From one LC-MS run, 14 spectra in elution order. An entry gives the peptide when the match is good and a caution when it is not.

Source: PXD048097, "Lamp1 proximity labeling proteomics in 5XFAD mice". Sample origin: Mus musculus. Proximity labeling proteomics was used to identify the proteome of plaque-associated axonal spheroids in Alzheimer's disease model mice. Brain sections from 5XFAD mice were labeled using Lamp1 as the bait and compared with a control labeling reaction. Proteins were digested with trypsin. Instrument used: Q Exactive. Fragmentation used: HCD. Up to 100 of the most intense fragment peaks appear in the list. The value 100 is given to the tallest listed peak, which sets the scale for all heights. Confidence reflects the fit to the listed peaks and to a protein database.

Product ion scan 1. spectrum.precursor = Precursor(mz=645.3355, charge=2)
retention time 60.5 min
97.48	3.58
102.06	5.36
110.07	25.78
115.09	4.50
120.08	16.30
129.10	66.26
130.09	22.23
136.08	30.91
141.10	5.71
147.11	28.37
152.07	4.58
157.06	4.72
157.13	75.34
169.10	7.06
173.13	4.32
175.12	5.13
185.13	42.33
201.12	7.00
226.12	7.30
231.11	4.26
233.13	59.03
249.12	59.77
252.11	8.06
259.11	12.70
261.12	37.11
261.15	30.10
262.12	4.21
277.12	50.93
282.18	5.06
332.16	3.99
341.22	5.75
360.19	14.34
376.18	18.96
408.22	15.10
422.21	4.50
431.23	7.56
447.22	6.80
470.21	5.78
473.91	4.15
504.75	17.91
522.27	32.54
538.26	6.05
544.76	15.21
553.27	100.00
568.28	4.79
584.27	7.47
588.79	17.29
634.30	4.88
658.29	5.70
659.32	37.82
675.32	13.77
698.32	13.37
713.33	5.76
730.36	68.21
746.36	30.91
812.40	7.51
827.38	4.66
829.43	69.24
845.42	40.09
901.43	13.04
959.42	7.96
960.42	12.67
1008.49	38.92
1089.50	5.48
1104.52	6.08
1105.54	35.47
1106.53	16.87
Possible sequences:
1) IAPYVAH[Oxidation]NFNK (toss-up)
Precursor neutral mass: 1288.656 Da
Ions assigned: 147.11 = y1, 261.15 = y2, 408.22 = y3, 522.27 = y4, 675.32 = y5, 746.36 = y6, 845.42 = y7, 1008.49 = y8, 504.75 = y8^2, 1105.54 = y9, 553.27 = y9^2, 588.79 = y10^2, 185.13 = b2, 282.18 = b3, 129.10 = y1-H2O, 130.09 = y1-NH3, 658.29 = y5-NH3, 544.76 = y9-NH3^2, 157.13 = a2, 141.10 = int AP-CO, 169.10 = int AP, 233.13 = int PY-CO, 261.12 = int PY, 332.16 = int APY, 360.19 = int PYV, 431.23 = int APYV, 110.07 = imm H, 120.08 = imm F, 136.08 = imm Y

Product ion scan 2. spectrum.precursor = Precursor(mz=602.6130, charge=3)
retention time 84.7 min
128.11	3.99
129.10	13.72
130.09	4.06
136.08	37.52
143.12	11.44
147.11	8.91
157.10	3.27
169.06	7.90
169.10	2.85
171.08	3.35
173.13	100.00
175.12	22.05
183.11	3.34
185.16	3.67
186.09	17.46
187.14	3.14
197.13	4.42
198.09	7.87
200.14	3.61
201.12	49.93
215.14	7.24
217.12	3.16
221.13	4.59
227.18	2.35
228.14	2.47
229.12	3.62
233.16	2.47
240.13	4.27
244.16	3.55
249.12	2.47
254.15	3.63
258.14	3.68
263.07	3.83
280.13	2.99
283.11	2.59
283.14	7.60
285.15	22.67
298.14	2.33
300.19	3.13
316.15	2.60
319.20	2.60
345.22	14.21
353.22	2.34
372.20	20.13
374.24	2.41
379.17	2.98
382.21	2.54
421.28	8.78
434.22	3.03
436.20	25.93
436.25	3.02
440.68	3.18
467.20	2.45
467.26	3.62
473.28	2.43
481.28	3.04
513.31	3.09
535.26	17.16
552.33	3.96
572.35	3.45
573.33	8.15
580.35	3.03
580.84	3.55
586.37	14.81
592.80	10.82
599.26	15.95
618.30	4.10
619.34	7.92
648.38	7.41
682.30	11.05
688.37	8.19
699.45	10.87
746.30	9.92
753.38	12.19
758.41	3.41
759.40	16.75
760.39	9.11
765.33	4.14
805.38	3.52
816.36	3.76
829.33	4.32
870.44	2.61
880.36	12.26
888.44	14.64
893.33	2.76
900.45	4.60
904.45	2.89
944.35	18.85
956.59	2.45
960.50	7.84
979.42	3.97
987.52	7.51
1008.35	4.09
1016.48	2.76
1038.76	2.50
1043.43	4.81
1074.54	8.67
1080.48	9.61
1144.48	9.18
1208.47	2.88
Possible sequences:
1) TVVGQITVDMM[Dioxidation]YGGM[Oxidation]R (toss-up)
2) TVVGQITVDM[Dioxidation]MYGGM[Oxidation]R (toss-up)
The peaks do not settle the modification site.
Precursor neutral mass: 1804.817 Da
Ions assigned (top candidate): 175.12 = y1, 379.17 = y3, 436.20 = y4, 599.26 = y5, 893.33 = y7, 1008.35 = y8, 1208.47 = y10, 201.12 = b2, 300.19 = b3, 372.20 = y4-CH4SO, 535.26 = y5-CH4SO, 829.33 = y7-CH4SO, 944.35 = y8-CH4SO, 1043.43 = y9-CH4SO, 1144.48 = y10-CH4SO, 183.11 = b2-H2O, 467.26 = b5-H2O, 580.35 = b6-H2O, 173.13 = a2, 285.15 = int VGQ, 298.14 = int TVD-H2O, 316.15 = int TVD, 136.08 = imm Y

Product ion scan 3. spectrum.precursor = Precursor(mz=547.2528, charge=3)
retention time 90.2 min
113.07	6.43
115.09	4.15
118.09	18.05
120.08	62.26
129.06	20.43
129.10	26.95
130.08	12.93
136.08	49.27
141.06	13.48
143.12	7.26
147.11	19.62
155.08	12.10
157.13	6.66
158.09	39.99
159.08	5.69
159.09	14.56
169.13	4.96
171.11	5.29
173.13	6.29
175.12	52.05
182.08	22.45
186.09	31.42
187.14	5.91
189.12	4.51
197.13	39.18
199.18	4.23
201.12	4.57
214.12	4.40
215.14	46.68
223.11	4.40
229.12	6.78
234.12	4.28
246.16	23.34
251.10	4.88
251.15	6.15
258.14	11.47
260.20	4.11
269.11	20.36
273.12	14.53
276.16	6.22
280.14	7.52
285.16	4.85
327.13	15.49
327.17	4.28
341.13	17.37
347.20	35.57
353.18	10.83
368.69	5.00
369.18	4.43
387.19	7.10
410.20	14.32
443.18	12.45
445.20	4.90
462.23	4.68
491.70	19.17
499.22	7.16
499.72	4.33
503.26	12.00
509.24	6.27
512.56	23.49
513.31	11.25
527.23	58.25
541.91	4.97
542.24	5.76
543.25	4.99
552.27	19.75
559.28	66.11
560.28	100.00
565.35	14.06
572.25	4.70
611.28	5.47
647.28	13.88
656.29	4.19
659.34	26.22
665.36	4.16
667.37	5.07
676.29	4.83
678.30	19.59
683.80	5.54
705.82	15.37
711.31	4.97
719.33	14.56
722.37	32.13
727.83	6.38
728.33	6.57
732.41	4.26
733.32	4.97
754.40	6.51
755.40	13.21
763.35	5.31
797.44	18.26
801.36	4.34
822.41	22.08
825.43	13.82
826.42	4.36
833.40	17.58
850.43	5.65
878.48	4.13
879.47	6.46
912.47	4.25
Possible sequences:
1) NAVTQEFGPVPDTAR, carrying a potassium ion in place of a proton (+37.956 Da) at an undetermined site (very likely)
Protein's organism: Mus musculus; Precursor neutral mass: 1638.737 Da
Ions assigned: 175.12 = y1, 246.16 = y2, 347.20 = y3, 462.23 = y4, 559.28 = y5, 280.14 = y5^2, 755.40 = y7, 678.30 = y12^2, 727.83 = y13^2, 763.35 = y14^2, 509.24 = y14^3, 186.09 = b2, 285.16 = b3, 445.20 = y4-NH3, 223.11 = y4-NH3^2, 719.33 = y13-NH3^2, 369.18 = b4-NH3, 158.09 = a2, 120.08 = imm F, 728.33 = y13^2 isotope

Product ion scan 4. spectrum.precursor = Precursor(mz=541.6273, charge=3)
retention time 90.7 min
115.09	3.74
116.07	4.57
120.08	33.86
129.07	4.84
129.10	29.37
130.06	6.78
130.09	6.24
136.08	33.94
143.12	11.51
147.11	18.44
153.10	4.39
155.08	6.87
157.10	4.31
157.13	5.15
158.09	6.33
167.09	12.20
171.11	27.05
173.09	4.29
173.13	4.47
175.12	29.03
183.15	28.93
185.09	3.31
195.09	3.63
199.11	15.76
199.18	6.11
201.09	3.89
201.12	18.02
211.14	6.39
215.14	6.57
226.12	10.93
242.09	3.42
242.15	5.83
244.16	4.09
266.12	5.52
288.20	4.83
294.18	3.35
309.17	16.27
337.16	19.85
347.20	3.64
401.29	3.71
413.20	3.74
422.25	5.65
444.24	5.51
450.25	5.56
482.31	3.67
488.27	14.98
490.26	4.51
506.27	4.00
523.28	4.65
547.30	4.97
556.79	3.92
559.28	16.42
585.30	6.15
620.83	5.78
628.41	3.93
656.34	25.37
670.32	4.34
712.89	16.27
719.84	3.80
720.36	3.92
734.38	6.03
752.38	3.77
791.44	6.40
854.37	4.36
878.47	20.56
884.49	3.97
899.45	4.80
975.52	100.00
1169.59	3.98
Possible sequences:
1) TPIAAGHPSM[Dioxidation]NLLLR (very likely)
Formula: C70H119N21O21S; Monoisotopic mass: 1621.8610 Da; Share of listed intensity explained: 53%; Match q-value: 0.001; Protein's organism: Mus musculus; Precursor neutral mass: 1621.860 Da
Ions assigned: 175.12 = y1, 288.20 = y2, 401.29 = y3, 628.41 = y5, 791.44 = y6, 878.47 = y7, 975.52 = y8, 488.27 = y8^2, 556.79 = y9^2, 1169.59 = y10, 585.30 = y10^2, 620.83 = y11^2, 656.34 = y12^2, 712.89 = y13^2, 199.11 = b2, 158.09 = y1-NH3, 294.18 = b3-H2O, 171.11 = a2, 129.07 = int AG, 157.10 = int PS-CO, 167.09 = int GH-CO, 183.15 = int PI-CO, 185.09 = int PS, 195.09 = int GH, 211.14 = int PI, 266.12 = int AGH, 337.16 = int AAGH, 547.30 = int PIAAGH

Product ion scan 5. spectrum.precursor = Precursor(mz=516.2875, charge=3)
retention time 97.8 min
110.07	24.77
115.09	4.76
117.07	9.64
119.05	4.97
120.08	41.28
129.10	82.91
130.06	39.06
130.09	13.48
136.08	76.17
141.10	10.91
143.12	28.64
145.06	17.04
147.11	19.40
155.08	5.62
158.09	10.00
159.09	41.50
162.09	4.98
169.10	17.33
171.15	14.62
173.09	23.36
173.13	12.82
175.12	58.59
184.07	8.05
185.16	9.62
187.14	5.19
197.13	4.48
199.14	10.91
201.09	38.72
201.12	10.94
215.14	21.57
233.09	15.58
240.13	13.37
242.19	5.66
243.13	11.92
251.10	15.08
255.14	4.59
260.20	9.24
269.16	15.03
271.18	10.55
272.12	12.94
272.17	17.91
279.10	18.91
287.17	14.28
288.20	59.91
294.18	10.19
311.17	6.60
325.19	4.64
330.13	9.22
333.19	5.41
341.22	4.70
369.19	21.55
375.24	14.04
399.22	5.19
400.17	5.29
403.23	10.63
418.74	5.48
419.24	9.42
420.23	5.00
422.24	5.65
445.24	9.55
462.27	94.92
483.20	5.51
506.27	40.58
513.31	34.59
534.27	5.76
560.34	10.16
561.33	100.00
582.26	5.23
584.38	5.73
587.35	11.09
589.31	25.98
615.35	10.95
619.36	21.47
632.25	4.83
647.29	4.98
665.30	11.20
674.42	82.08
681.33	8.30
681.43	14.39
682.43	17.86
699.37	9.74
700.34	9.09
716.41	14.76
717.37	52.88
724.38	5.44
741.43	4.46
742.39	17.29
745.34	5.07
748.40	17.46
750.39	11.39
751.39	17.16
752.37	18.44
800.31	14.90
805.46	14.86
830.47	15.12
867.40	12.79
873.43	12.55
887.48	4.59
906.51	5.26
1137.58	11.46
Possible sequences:
1) LKPAAC[Carbamidomethyl]TMLVSSLR (near certain)
Formula: C66H119N19O19S2; Monoisotopic mass: 1545.8371 Da; Share of listed intensity explained: 30%; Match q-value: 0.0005; Precursor neutral mass: 1545.841 Da
Ions assigned: 175.12 = y1, 288.20 = y2, 375.24 = y3, 462.27 = y4, 561.33 = y5, 674.42 = y6, 805.46 = y7, 403.23 = y7^2, 906.51 = y8, 1137.58 = y10, 242.19 = b2, 742.39 = b7, 873.43 = b8, 158.09 = y1-NH3, 271.18 = y2-NH3, 445.24 = y4-NH3, 197.13 = b4-NH3^2, 724.38 = b7-H2O, 240.13 = int PAA, 400.17 = int PAAC[Carbamidomethyl], 632.25 = int PAAC[Carbamidomethyl]TM

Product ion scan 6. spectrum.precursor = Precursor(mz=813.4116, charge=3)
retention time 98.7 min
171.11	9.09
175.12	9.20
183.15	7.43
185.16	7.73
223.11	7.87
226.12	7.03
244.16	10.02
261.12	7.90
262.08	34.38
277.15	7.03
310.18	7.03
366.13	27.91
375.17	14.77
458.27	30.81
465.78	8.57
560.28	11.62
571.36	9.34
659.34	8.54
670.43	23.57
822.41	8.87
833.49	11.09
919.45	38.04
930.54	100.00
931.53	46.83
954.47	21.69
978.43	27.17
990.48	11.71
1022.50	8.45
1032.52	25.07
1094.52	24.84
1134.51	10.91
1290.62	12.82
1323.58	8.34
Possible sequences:
1) M[Oxidation]NLGVGAYRDDN[Deamidated]GKPYVLPSVR (likely)
Precursor neutral mass: 2437.213 Da
Ions assigned: 175.12 = y1, 458.27 = y4, 571.36 = y5, 670.43 = y6, 833.49 = y7, 930.54 = y8, 465.78 = y8^2, 954.47 = y17^2, 1032.52 = y19^2, 262.08 = b2, 375.17 = b3, 1323.58 = b12, 171.11 = int LG, 261.12 = int PY

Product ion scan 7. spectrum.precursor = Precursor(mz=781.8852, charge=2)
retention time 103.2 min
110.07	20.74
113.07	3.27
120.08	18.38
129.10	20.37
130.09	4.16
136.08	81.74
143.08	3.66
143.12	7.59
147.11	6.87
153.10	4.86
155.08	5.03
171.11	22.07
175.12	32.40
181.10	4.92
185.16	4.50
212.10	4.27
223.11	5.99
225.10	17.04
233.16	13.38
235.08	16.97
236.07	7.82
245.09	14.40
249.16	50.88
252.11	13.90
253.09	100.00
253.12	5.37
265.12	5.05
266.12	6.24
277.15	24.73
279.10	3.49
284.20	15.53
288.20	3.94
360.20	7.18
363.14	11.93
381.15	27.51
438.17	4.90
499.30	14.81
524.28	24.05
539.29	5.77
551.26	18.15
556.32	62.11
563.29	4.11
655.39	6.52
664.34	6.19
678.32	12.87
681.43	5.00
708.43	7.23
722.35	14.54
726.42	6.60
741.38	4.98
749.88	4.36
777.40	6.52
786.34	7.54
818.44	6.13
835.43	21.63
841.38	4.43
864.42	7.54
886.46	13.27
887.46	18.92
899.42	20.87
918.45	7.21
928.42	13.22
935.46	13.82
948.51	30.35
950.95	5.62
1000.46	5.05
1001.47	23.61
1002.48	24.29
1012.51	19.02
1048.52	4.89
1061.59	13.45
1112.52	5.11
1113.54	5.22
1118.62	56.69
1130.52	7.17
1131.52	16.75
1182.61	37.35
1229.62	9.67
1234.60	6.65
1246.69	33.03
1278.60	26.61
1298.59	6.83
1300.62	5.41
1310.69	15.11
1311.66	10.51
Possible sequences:
1) N[Deamidated]HQGLLLM[Oxidation]DTTFR (near certain)
Formula: C67H107N19O22S; Monoisotopic mass: 1561.7559 Da; Share of listed intensity explained: 43%; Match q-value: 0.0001; Precursor neutral mass: 1561.756 Da
Ions assigned: 175.12 = y1, 524.28 = y4, 786.34 = y6, 899.42 = y7, 1012.51 = y8, 563.29 = y9^2, 1182.61 = y10, 1310.69 = y11, 253.09 = b2, 381.15 = b3, 438.17 = b4, 551.26 = b5, 664.34 = b6, 722.35 = y6-CH4SO, 835.43 = y7-CH4SO, 948.51 = y8-CH4SO, 1061.59 = y9-CH4SO, 1118.62 = y10-CH4SO, 235.08 = b2-H2O, 236.07 = b2-NH3, 363.14 = b3-H2O, 225.10 = a2, 749.88 = parent-CH4SO^2, 284.20 = int GLL, 110.07 = imm H, 120.08 = imm F

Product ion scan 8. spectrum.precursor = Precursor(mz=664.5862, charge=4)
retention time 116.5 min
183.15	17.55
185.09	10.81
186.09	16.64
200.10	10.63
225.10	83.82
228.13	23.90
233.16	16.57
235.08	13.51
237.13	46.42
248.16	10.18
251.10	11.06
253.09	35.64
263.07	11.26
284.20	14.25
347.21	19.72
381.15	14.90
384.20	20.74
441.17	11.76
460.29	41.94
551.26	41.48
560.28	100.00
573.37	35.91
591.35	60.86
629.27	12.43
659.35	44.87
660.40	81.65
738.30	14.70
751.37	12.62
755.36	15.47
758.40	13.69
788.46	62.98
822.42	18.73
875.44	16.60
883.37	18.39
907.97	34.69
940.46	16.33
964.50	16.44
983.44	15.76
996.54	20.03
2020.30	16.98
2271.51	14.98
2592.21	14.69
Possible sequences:
1) N[Deamidated]HQGLLLM[Oxidation]DTTFRDAHQSLLATR (very likely)
Formula: C113H183N35O37S; Monoisotopic mass: 2654.3235 Da; Share of listed intensity explained: 45%; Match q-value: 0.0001; Precursor neutral mass: 2654.316 Da
Ions assigned: 347.21 = y3, 460.29 = y4, 573.37 = y5, 660.40 = y6, 788.46 = y7, 996.54 = y9, 758.40 = y13^2, 253.09 = b2, 381.15 = b3, 551.26 = b5, 235.08 = b2-H2O, 225.10 = a2, 186.09 = int QG, 263.07 = int M[Oxidation]D, 284.20 = int GLL

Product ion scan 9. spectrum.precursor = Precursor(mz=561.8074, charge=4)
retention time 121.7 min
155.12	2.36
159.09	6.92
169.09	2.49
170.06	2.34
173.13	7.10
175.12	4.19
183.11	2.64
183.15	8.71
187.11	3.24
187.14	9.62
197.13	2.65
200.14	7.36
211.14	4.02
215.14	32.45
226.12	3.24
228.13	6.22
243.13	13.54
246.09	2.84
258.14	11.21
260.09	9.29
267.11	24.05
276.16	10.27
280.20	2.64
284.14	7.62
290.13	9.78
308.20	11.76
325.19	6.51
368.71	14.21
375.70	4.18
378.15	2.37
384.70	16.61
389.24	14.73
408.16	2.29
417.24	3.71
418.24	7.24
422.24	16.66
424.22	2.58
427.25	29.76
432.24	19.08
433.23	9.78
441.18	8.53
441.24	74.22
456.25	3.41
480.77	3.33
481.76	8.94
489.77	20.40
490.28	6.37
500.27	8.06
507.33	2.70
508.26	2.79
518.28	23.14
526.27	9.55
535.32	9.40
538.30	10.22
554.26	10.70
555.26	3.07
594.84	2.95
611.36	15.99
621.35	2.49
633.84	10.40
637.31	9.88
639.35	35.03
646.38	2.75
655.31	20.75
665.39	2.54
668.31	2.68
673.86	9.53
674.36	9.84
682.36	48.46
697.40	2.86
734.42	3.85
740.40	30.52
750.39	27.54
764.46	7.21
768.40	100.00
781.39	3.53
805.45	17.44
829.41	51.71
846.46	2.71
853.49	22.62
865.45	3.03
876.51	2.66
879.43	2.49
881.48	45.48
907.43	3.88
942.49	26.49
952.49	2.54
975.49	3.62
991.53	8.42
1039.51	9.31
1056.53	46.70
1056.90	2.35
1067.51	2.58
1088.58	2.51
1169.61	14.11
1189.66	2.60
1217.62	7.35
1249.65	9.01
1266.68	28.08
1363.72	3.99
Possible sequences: unknown
Precursor neutral mass: 2243.200 Da

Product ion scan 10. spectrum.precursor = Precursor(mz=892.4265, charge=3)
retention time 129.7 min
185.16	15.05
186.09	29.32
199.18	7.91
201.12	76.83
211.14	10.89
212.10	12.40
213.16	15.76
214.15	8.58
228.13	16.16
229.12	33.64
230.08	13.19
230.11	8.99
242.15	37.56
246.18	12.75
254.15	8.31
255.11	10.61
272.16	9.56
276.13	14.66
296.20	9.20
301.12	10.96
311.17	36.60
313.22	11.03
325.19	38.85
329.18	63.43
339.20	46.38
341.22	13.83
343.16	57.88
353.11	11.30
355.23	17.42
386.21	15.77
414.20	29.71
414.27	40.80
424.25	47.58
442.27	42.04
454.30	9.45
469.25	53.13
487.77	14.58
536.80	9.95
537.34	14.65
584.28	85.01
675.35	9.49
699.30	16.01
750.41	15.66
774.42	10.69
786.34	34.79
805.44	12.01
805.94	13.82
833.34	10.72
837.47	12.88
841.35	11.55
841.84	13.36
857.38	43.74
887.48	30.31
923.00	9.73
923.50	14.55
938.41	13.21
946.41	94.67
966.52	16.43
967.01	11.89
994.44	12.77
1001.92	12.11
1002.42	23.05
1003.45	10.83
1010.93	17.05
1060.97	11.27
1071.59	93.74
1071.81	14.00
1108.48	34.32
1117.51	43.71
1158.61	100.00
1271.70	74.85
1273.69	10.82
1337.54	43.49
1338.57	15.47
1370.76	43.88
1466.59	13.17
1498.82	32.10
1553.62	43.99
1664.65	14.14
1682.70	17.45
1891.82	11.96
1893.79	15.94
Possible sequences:
1) TVAGIIVEPIQSEGGDNHASDDFFR as its M+1 isotope (likely)
Precursor neutral mass: 2674.258 Da (M+1 peak)
Ions assigned: 469.25 = y3, 584.28 = y4, 699.30 = y5, 786.34 = y6, 857.38 = y7, 994.44 = y8, 1108.48 = y9, 1337.54 = y12, 1466.59 = y13, 1553.62 = y14, 841.35 = y15^2, 1891.82 = y17, 946.41 = y17^2, 1010.93 = y18^2, 201.12 = b2, 272.16 = b3, 329.18 = b4, 442.27 = b5, 1664.65 = y15-NH3, 1001.92 = y18-H2O^2, 1002.42 = y18-NH3^2, 254.15 = b3-H2O, 311.17 = b4-H2O, 424.25 = b5-H2O, 537.34 = b6-H2O, 414.27 = a5, 185.16 = int IV-CO, 211.14 = int PI, 213.16 = int IV, 214.15 = int IQ-CO, 228.13 = int VAG, 229.12 = int VE, 230.08 = int DN, 242.15 = int IQ, 339.20 = int PIQ, 341.22 = int VAGI, 355.23 = int AGII, 841.84 = y15^2 isotope

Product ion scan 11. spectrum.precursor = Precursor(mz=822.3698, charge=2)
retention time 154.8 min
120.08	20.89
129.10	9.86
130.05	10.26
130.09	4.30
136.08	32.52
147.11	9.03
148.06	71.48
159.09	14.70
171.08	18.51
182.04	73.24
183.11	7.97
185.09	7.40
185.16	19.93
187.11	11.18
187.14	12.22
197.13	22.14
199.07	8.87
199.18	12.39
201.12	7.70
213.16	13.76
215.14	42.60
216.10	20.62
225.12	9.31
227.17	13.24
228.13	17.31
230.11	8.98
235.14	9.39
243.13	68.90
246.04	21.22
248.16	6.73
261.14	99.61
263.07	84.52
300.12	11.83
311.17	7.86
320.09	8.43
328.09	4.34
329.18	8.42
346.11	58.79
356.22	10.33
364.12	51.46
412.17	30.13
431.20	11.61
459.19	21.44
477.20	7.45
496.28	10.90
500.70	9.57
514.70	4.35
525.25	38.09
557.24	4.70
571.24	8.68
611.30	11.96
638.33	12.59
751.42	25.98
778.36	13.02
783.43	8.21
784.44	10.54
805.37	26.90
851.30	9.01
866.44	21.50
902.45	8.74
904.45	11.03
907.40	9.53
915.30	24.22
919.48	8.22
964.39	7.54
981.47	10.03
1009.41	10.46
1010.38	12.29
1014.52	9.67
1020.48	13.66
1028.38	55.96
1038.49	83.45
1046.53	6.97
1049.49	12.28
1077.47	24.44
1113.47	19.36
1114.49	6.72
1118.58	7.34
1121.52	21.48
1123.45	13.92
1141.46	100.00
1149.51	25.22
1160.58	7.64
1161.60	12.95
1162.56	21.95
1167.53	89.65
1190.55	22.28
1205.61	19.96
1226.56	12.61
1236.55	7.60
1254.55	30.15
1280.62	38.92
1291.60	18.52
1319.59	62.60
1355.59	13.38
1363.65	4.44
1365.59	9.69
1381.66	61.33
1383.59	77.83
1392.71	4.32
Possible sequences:
1) DM[Oxidation]TLEGDDLILEIE with a sodium ion in place of a proton (+21.982 Da); the site is not settled (very likely)
Precursor neutral mass: 1642.725 Da
Ions assigned: 148.06 = y1, 261.14 = y2, 866.44 = y7, 981.47 = y8, 1038.49 = y9, 1167.53 = y10, 1280.62 = y11, 1381.66 = y12, 263.07 = b2, 364.12 = b3, 477.20 = b4, 915.30 = b8, 1028.38 = b9, 1141.46 = b10, 1254.55 = b11, 1383.59 = b12, 130.05 = y1-H2O, 243.13 = y2-H2O, 1020.48 = y9-H2O, 1149.51 = y10-H2O, 1363.65 = y12-H2O, 199.07 = b2-CH4SO, 300.12 = b3-CH4SO, 346.11 = b3-H2O, 459.19 = b4-H2O, 851.30 = b8-CH4SO, 964.39 = b9-CH4SO, 1077.47 = b10-CH4SO, 1123.45 = b10-H2O, 1190.55 = b11-CH4SO, 1319.59 = b12-CH4SO, 1365.59 = b12-H2O, 1113.47 = a10, 1355.59 = a12, 187.14 = int TL-CO, 197.13 = int TL-H2O, 199.18 = int LI-CO, 215.14 = int TL, 227.17 = int LI, 356.22 = int ILE

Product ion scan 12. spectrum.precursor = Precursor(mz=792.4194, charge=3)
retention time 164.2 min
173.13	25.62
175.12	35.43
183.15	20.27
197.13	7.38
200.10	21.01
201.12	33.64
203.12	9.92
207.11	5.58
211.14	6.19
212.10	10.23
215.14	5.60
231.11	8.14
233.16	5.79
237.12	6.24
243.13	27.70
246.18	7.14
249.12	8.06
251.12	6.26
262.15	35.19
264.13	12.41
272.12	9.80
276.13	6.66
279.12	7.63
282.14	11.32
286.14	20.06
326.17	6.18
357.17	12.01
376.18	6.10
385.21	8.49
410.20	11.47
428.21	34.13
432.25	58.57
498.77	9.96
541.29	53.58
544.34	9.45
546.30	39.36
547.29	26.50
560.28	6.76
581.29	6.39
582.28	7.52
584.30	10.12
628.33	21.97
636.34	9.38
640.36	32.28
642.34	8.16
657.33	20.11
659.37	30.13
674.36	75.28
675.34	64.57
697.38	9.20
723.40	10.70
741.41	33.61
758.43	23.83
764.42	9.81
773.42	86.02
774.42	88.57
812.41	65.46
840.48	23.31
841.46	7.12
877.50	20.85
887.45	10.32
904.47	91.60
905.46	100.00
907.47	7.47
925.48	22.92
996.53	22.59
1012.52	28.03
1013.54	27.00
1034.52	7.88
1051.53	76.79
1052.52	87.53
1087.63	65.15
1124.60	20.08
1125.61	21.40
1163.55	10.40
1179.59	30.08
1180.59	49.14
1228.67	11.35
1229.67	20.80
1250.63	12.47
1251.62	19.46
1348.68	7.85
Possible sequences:
1) VTPSSK[Formyl]IVGDLAQFMVQNGLSR (very likely)
Formula: C103H171N29O33S; Monoisotopic mass: 2374.2315 Da; Share of listed intensity explained: 46%; Precursor neutral mass: 2374.236 Da
Ions assigned: 175.12 = y1, 262.15 = y2, 432.25 = y4, 546.30 = y5, 674.36 = y6, 773.42 = y7, 904.47 = y8, 1051.53 = y9, 1179.59 = y10, 1250.63 = y11, 201.12 = b2, 385.21 = b4, 628.33 = b6, 741.41 = b7, 840.48 = b8, 1012.52 = b10, 1125.61 = b11, 657.33 = y6-NH3, 887.45 = y8-NH3, 581.29 = y10-H2O^2, 723.40 = b7-H2O, 173.13 = a2, 272.12 = int PSS, 286.14 = int TPS, 357.17 = int GDLA, 428.21 = int PSSK[Formyl], 541.29 = int PSSK[Formyl]I, 640.36 = int PSSK[Formyl]IV

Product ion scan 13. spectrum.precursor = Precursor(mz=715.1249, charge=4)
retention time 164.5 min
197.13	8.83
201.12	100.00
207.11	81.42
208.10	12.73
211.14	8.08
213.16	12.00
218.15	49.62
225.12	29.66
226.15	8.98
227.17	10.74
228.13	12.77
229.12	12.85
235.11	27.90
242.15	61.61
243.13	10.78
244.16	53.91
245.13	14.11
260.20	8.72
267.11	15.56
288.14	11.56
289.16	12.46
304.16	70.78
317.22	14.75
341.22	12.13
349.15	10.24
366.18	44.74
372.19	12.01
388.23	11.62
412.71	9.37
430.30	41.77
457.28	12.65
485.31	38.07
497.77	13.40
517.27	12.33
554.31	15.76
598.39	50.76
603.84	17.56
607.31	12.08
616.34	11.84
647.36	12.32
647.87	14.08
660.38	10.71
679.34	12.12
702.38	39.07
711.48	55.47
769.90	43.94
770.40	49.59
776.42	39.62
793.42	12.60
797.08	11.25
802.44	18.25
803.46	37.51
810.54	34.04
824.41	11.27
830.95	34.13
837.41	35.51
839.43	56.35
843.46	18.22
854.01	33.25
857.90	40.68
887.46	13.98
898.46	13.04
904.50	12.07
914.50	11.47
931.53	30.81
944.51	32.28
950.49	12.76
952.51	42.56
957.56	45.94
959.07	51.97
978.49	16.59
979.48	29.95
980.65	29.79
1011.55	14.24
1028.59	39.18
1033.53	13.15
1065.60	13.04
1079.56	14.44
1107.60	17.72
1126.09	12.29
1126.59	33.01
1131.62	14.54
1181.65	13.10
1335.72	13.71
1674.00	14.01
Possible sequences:
1) LQVEHPVTEC[Carbamidomethyl]ITGLDLVQEMILVAK and a sodium ion in place of a proton (+21.982 Da), position not fixed by the fragments (very likely)
Protein's organism: Mus musculus; Precursor neutral mass: 2856.470 Da
Ions assigned: 218.15 = y2, 317.22 = y3, 430.30 = y4, 803.46 = y7, 931.53 = y8, 776.42 = y14^2, 1126.09 = y20^2, 242.15 = b2, 341.22 = b3, 607.31 = b5, 304.16 = b5^2, 904.50 = b8, 1033.53 = b9, 517.27 = b9^2, 857.90 = b15^2, 201.12 = y2-NH3, 914.50 = y8-NH3, 225.12 = b2-NH3, 887.46 = b8-NH3, 366.18 = int VEH, 457.28 = int MILV

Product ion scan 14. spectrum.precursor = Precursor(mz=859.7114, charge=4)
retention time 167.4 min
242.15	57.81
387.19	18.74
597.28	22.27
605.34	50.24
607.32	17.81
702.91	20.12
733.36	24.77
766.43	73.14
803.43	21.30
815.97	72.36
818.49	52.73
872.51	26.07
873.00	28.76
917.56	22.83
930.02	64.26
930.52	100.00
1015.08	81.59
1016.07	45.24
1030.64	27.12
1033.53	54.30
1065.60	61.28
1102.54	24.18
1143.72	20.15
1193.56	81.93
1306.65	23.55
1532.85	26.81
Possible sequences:
1) LQVEHPVTEC[Carbamidomethyl]ITGLDLVQEMILVAK[Methyl]GYPLR (very likely)
Formula: C154H255N39O45S2; Monoisotopic mass: 3434.8306 Da; Share of listed intensity explained: 85%; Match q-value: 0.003; Protein's organism: Mus musculus; Precursor neutral mass: 3434.816 Da
Ions assigned: 605.34 = y5, 818.49 = y7, 917.56 = y8, 1030.64 = y9, 1143.72 = y10, 766.43 = y13^2, 815.97 = y14^2, 872.51 = y15^2, 930.02 = y16^2, 1015.08 = y18^2, 1065.60 = y19^2, 242.15 = b2, 607.32 = b5, 803.43 = b7, 1033.53 = b9, 1193.56 = b10, 597.28 = b10^2, 1306.65 = b11, 387.19 = int TGLD, 930.52 = y16^2 isotope